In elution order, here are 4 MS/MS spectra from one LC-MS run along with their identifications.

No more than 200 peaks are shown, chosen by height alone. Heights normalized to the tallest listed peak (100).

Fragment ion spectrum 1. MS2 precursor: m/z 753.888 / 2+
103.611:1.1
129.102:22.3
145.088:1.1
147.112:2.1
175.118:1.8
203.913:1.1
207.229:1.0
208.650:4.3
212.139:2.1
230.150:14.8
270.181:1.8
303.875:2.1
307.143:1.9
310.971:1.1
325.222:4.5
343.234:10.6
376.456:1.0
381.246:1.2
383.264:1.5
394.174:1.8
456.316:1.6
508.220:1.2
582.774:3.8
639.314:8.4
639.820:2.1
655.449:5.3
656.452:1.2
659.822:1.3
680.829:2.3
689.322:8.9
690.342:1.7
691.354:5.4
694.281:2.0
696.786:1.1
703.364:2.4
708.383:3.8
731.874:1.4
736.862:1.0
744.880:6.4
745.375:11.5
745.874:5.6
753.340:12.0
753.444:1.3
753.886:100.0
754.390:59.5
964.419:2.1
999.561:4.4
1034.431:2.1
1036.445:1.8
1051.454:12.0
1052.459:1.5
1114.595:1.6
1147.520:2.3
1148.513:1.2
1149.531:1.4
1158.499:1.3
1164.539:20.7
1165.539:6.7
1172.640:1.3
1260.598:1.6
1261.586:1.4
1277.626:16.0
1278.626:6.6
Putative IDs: {"TKIISNRGENSC(+57.02)K": "99%"}
Chemical formula: C60H107N21O22S
From protein: Epidermal growth factor receptor (EGFR, P00533)
Location: 488-500
Measured neutral mass: 1505.761 Da
What each peak is: y1-H2O 129.10, y1 147.11, b2-H2O 212.14, b2 230.15, y2 307.14, b3-H2O 325.22, b3 343.23, y3 394.17, b4 456.32, y4 508.22, y10++ 582.77, y11++ 639.31, y11++ isotope 639.82, b12++ 680.83, y6 694.28, y12++ 703.36, precursor-H2O++ 744.88, precursor-NH3++ 745.38, precursor-NH3++ isotope 745.87, precursor++ 753.89, precursor++ isotope 754.39, y8 964.42, b9 999.56, y9-NH3 1034.43, y9 1051.45, y9 isotope 1052.46, y10-NH3 1147.52, y10-NH3 isotope 1148.51, y10 1164.54, y10 isotope 1165.54, y11-NH3 1260.60, y11 1277.63, y11 isotope 1278.63

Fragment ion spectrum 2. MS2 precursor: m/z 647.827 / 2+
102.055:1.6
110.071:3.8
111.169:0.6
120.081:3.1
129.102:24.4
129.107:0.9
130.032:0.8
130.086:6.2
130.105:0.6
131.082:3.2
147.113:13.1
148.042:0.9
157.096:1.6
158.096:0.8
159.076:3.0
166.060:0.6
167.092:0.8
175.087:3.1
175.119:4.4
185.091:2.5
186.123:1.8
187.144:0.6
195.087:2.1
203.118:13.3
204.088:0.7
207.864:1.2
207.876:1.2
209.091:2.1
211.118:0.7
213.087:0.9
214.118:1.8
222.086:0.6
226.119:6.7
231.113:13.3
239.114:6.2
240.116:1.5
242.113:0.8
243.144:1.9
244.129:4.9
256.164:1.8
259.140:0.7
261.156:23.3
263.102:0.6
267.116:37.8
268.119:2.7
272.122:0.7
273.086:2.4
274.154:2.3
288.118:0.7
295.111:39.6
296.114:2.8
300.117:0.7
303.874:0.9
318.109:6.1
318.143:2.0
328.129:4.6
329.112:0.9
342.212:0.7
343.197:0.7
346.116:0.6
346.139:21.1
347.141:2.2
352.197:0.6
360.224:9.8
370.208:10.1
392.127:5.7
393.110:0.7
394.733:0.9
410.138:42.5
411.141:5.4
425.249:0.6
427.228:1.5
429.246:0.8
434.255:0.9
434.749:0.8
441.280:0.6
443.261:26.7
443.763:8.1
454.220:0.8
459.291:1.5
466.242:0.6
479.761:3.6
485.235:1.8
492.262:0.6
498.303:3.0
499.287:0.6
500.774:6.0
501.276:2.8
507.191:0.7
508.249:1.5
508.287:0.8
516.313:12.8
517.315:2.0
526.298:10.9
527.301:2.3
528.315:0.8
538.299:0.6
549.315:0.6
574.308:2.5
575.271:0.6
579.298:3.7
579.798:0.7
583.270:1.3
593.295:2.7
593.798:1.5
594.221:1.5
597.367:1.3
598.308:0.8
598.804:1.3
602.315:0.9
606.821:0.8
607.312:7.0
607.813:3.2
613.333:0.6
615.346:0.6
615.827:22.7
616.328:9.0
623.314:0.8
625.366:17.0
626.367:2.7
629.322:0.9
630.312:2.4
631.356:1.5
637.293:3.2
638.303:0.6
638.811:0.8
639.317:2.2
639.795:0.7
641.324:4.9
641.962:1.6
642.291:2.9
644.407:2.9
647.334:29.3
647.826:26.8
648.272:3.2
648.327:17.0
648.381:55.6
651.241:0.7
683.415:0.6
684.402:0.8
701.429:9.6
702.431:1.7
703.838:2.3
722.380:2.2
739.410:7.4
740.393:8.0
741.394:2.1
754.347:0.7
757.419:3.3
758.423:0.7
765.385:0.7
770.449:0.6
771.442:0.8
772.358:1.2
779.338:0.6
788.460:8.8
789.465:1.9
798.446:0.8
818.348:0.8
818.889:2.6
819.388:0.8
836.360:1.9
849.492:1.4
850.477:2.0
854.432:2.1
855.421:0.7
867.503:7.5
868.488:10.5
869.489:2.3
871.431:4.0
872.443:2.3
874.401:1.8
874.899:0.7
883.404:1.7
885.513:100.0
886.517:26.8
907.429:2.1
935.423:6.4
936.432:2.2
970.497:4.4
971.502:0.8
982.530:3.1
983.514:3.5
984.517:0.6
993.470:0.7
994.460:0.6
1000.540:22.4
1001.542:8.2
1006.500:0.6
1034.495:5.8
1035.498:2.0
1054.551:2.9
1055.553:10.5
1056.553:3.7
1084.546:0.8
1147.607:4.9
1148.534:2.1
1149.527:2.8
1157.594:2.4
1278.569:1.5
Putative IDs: {"M(+15.99)FDPSGKGVVNK": "99%"}
Chemical formula: C56H91N15O18S
From protein: Myosin regulatory light chain 2, atrial isoform (MYL7, Q01449)
Location: 113-124
Measured neutral mass: 1293.639 Da
What each peak is: imm F 120.08, y1-H2O 129.10, y1-NH3 130.09, y1 147.11, GV internal 157.10, PS internal 185.09, GK internal 186.12, DP internal 213.09, VN internal 214.12, b2-CH4SO 231.11, PSG internal 242.11, y2-H2O 243.14, y2-NH3 244.13, GVV internal 256.16, y2 261.16, FD internal 263.10, a2 267.12, a2 isotope 268.12, b2 295.11, b2 isotope 296.11, DPS internal 300.12, y3-H2O 342.21, y3-NH3 343.20, b3-CH4SO 346.14, b3-CH4SO isotope 347.14, y3 360.22, PSGK internal 370.21, b3-H2O 392.13, y8++ 394.73, b3 410.14, b3 isotope 411.14, PSGKG internal 427.23, y9-H2O++ 434.26, y9-NH3++ 434.75, y4-H2O 441.28, y9++ 443.26, y9++ isotope 443.76, y4 459.29, y10-NH3++ 492.26, y5-NH3 499.29, y10++ 500.77, y10++ isotope 501.28, b4 507.19, y5 516.31, y5 isotope 517.32, PSGKGV internal 526.30, PSGKGV internal isotope 527.30, y11++ 574.31, b5 594.22, precursor-CH4SO++ 615.83, precursor-CH4SO++ isotope 616.33, precursor-NH3++ 639.32, y6 644.41, precursor++ 647.83, precursor++ isotope 648.33, b6 651.24, y7-NH3 684.40, y7 701.43, y7 isotope 702.43, y8-H2O 770.45, y8-NH3 771.44, b8-CH4SO 772.36, b7 779.34, y8 788.46, y8 isotope 789.47, b8-H2O 818.35, b8 836.36, y9-H2O 867.50, y9-NH3 868.49, y9-NH3 isotope 869.49, b9-CH4SO 871.43, y9 885.51, y9 isotope 886.52, a9 907.43, b9 935.42, b9 isotope 936.43, b10-CH4SO 970.50, b10-CH4SO isotope 971.50, y10-H2O 982.53, y10-NH3 983.51, y10-NH3 isotope 984.52, y10 1000.54, y10 isotope 1001.54, a10 1006.50, b10 1034.50, b10 isotope 1035.50, b11-CH4SO 1084.55, y11 1147.61, b11 1148.53, b11 isotope 1149.53

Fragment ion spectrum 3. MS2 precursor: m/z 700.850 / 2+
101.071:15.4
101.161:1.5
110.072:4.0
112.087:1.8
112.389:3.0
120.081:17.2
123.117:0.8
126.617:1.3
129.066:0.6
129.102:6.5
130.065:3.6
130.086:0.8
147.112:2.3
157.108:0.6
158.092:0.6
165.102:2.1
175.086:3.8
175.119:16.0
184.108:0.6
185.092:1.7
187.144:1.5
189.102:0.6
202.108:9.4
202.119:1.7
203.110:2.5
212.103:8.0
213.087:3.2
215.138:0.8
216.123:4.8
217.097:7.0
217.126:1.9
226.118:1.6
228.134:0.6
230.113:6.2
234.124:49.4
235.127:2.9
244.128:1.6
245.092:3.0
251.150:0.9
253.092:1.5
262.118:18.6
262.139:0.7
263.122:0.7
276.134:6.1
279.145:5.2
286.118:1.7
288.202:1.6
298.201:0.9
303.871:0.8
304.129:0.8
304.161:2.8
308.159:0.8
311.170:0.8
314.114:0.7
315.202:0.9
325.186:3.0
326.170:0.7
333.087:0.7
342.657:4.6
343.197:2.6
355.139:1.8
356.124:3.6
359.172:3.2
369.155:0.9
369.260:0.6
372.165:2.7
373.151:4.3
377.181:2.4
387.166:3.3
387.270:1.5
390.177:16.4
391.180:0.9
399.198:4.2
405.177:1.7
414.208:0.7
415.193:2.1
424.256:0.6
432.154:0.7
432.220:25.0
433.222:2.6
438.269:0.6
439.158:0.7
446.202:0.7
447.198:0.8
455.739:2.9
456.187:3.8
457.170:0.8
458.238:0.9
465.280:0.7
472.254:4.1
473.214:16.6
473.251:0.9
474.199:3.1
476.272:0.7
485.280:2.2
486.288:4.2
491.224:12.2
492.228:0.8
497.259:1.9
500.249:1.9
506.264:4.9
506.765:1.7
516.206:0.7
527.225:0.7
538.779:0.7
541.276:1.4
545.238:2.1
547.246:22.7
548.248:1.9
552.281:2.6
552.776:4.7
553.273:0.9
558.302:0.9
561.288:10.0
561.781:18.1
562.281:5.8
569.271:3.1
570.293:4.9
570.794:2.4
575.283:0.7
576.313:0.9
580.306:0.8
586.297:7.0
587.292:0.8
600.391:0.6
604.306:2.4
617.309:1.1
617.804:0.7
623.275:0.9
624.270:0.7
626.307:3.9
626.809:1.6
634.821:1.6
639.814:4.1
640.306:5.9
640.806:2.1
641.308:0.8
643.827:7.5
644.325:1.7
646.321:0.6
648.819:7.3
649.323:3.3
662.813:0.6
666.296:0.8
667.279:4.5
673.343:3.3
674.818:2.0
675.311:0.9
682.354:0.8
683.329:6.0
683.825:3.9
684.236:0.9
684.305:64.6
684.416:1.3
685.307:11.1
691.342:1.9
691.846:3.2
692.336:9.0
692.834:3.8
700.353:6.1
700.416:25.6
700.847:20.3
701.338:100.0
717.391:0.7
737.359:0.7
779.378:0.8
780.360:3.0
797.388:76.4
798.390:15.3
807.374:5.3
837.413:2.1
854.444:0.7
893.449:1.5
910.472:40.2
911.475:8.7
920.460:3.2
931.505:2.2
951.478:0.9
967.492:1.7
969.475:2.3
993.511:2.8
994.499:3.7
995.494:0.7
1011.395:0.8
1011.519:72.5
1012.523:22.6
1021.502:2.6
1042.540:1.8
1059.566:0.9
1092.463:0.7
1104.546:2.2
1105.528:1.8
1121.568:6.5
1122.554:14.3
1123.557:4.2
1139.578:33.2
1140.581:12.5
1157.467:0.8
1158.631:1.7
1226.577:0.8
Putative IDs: {"NFQTILHDQER": "99%"}
Chemical formula: C60H93N19O20
From protein: Protein phosphatase 1 regulatory subunit 3A (PPP1R3A, Q16821)
Location: 533-543
Measured neutral mass: 1399.685 Da
What each peak is: imm Q 101.07, imm H 110.07, imm R-NH3 112.09, imm F 120.08, y1-H2O 157.11, y1-NH3 158.09, y1 175.12, TI-CO internal 187.14, QT-CO internal 202.12, QT-H2O internal 212.10, TI internal 215.14, QT internal 230.11, a2 234.12, a2 isotope 235.13, b2-NH3 245.09, LH internal 251.15, HD internal 253.09, b2 262.12, b2 isotope 263.12, FQ internal 276.13, y2 304.16, y5++ 342.66, FQT-H2O internal 359.17, b3-H2O 372.17, b3-NH3 373.15, FQT internal 377.18, b3 390.18, b3 isotope 391.18, y6++ 399.20, y3-H2O 414.21, y3-NH3 415.19, y3 432.22, y3 isotope 433.22, y7++ 455.74, TILH internal 465.28, b4-H2O 473.21, b4-NH3 474.20, b4 491.22, b4 isotope 492.23, y8-H2O++ 497.26, y8++ 506.26, y8++ isotope 506.77, y4 547.25, y4 isotope 548.25, y9-H2O++ 561.29, y9-NH3++ 561.78, y9-NH3++ isotope 562.28, y9++ 570.29, y9++ isotope 570.79, a5 576.31, b5-H2O 586.30, b5 604.31, y10-H2O++ 634.82, y10++ 643.83, y10++ isotope 644.33, y5-H2O 666.30, y5-NH3 667.28, y5 684.31, y5 isotope 685.31, precursor-H2O++ 691.85, precursor-NH3++ 692.34, precursor-NH3++ isotope 692.83, precursor++ 700.85, b6 717.39, y6-H2O 779.38, y6-NH3 780.36, y6 797.39, y6 isotope 798.39, b7 854.44, y7-NH3 893.45, y7 910.47, y7 isotope 911.48, b8 969.48, y8-H2O 993.51, y8-NH3 994.50, y8-NH3 isotope 995.49, y8 1011.52, y8 isotope 1012.52, y9-H2O 1121.57, y9-NH3 1122.55, y9-NH3 isotope 1123.56, y9 1139.58, y9 isotope 1140.58, b10 1226.58
Probable second peptide in the scan: DKVQAGDVITIDK/2 at m/z 701.38, with y1 147.11, b2 244.13, y2 262.14, b3 343.20, y4 476.27, y9 931.51, y10 1059.57, y11 1158.63

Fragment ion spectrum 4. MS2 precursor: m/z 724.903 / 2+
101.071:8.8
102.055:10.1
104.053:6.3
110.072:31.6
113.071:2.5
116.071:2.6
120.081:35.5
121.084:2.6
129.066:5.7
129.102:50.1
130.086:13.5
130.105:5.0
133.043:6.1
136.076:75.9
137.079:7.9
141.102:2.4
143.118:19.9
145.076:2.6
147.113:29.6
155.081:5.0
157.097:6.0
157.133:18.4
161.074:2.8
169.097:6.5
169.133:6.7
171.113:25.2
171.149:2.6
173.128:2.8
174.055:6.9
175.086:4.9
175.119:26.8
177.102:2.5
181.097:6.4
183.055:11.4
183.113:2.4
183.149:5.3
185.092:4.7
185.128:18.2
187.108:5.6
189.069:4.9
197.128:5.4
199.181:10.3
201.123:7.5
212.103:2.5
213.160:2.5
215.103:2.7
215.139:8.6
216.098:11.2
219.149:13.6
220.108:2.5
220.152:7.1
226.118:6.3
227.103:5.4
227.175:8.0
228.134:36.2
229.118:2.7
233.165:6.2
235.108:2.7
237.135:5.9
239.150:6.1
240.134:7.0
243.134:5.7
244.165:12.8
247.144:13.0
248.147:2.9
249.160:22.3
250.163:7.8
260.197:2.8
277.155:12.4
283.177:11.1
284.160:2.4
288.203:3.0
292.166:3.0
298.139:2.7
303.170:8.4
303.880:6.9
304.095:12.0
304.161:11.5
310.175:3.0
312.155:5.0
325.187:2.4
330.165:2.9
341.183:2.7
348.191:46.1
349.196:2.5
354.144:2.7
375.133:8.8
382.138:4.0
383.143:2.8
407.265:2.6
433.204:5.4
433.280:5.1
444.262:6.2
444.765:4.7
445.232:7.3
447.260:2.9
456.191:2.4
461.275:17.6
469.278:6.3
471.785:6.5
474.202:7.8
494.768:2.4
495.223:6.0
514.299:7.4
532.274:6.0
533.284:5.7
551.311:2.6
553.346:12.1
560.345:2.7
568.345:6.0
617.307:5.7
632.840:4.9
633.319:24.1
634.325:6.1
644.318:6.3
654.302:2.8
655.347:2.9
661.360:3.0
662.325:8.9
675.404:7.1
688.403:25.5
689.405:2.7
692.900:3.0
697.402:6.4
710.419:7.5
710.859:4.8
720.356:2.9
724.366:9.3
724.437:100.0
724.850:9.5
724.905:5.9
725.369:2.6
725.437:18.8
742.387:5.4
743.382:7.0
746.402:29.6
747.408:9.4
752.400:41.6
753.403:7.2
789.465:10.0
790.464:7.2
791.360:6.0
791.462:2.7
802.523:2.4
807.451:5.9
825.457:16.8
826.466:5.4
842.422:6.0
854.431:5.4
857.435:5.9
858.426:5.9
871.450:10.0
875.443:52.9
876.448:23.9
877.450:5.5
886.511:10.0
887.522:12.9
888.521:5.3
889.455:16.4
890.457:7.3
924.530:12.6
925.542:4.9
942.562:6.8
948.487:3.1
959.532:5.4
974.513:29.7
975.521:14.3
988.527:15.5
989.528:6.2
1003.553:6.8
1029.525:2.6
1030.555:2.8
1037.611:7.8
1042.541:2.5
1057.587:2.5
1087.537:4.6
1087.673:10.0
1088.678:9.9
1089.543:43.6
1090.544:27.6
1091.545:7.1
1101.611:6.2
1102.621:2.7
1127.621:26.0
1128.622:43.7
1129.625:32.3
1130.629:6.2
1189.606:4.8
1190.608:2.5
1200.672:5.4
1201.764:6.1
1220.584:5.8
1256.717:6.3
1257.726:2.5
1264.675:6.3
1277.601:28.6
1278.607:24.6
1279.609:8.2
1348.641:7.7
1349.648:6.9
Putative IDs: {"ALYIVHPTM(+15.99)FIK": "99%"}
Chemical formula: C70H109N15O16S
From protein: Rho GTPase-activating protein 1 (ARHGAP1, Q07960)
Location: 157-168
Measured neutral mass: 1447.791 Da
What each peak is: imm M 104.05, imm H 110.07, imm F 120.08, imm F isotope 121.08, y1-H2O 129.10, y1-NH3 130.09, y1-H2O isotope 130.11, imm Y 136.08, imm Y isotope 137.08, y1 147.11, a2 157.13, b2 185.13, y2 260.20, b3 348.19, b3 isotope 349.20, y3 407.27, a4 433.28, y7++ 445.23, b4 461.28, y8++ 494.77, y9++ 551.31, b5 560.35, y10++ 632.84, y5 655.35, y6-CH4SO 688.40, y6-CH4SO isotope 689.41, precursor-CH4SO++ 692.90, b6 697.40, precursor++ 724.91, y6 752.40, y6 isotope 753.40, y7-CH4SO 825.46, y7-CH4SO isotope 826.47, y7-H2O 871.45, y7 889.46, y7 isotope 890.46, y8-CH4SO 924.53, y8 988.53, y8 isotope 989.53, y9-CH4SO 1037.61, b9 1042.54, y9 1101.61, y9 isotope 1102.62, b10 1189.61, b10 isotope 1190.61, y10-CH4SO 1200.67, y10 1264.68
Probable second peptide in the scan: VAGMDVELTVEER/2 at m/z 724.36, with b2 171.11, y1 175.12, b3 228.13, y2 304.16, y3 433.20, b5 474.20, y4 532.27, y5 633.32, y6 746.40, y7 875.44, y8 974.51, y9 1089.54, y10 1220.58, y11 1277.60, y12 1348.64

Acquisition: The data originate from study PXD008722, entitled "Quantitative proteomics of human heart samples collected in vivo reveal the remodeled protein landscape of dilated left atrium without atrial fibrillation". The biological material was derived from Homo sapiens. Cleaved with trypsin. Fragment spectra were generated by HCD and measured on Q Exactive.